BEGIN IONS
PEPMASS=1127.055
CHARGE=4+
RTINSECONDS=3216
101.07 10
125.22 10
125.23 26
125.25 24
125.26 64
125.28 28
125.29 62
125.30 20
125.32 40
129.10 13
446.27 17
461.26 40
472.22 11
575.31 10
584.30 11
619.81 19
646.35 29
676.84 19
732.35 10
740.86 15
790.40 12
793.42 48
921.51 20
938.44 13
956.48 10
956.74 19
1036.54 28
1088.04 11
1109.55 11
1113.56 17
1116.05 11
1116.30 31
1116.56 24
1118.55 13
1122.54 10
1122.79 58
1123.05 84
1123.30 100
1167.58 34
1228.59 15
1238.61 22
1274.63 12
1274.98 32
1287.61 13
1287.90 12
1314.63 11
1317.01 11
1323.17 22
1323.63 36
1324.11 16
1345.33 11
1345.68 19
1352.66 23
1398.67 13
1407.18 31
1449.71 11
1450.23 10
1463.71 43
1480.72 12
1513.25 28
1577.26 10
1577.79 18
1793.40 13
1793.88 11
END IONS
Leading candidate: GTAQNPDVYFQGRETVNRFYEATPAIVQNAMDKFAELTGR (prob. 90%)
PTMs: none
Elemental formula: C198H302N56O63S
Calculated monoisotopic mass: 4504.1870 Da
Share of listed intensity explained: 60%
Backbone bonds with an ion: 15 of 39
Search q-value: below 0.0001
Source protein: Pyruvate flavodoxin/ferredoxin oxidoreductase domain protein (Amuc_0799, B2UQ98)
Protein's organism: Akkermansia muciniphila
Neutral mass: 4504.191 Da
Order not shown by the fragments: G1-T2, A3-N5, P6-D7, V8-A25, L37-R40
Identified fragments: p-17(4+) 13C2 = 1123.30; p-17(4+) 13C = 1123.05; p-17(4+) = 1122.79; y7 = 793.42; b26(2+) = 1463.71; y8(2+) = 461.26; y10 = 1167.58; y33(3+) 13C = 1274.98; b25(2+) = 1407.18; y6 = 646.35; y9 = 1036.54; b27(2+) = 1513.25; y12 = 1352.66; y11 = 1238.61; y8 = 921.51; y12(2+) = 676.84; y11(2+) = 619.81; b30(3+) = 1113.56; y4 = 446.27; b21-17(2+) = 1228.59; y13(2+) = 740.86; b25-17(2+) = 1398.67; b25(3+) = 938.44; y14(2+) = 790.40; y13 = 1480.72; y33(3+) = 1274.63; y10(2+) = 584.30; y35(3+) = 1345.33; b5 = 472.22; b23-17(2+) = 1314.63; y38(3+) = 1449.71; b28(2+) = 1577.26; y13-17(2+) = 732.35; p-18(4+) = 1122.54; y5 = 575.31; immonium Q = 101.07

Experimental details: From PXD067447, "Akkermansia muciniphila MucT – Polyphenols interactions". The material is from Akkermansia muciniphila ATCC BAA-835. Recorded for this sample: strain: MucT (ATCC BAA-835); material: cells; medium: basal medium; treatment: vehicle control; time: 12 h. Proteolysis: trypsin. Acquisition: HCD on Orbitrap Exploris 480.